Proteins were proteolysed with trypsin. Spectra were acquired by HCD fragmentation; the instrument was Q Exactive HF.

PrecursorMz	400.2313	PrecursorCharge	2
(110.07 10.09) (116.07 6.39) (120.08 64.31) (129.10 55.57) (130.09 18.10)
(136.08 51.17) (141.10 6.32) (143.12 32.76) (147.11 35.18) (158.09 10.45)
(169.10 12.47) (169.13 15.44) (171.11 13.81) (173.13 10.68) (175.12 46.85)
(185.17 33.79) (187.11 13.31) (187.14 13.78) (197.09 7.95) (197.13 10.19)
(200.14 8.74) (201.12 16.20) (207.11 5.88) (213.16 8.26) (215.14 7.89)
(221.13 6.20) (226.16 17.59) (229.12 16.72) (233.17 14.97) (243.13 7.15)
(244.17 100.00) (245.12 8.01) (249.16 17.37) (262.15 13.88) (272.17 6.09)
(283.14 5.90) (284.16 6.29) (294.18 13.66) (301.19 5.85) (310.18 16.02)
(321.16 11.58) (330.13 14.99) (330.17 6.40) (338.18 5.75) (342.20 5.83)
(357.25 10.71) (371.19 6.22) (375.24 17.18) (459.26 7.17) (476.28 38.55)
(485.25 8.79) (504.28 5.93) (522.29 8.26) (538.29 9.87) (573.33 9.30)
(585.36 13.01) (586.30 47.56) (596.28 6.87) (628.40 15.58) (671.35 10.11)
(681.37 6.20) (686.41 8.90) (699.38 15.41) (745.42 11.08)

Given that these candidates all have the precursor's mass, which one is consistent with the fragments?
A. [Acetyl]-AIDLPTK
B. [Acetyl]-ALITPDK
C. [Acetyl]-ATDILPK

[Acetyl]-ATDILPK, listed as C. Match counts for b and y ions: 3 for A, 3 for B and 6 for C.

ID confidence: fairly high
Assigned peaks: 129.10 is y1-H2O, 130.09 is y1-NH3, 147.11 is y1, 187.11 is a2, 197.09 is b2-H2O, 226.16 is y2-H2O, 244.17 is y2, 330.13 is b3, 330.17 is internal-TDI, 342.20 is internal-DIL, 357.25 is y3, 538.29 is b5-H2O, 585.36 is y5, 686.41 is y6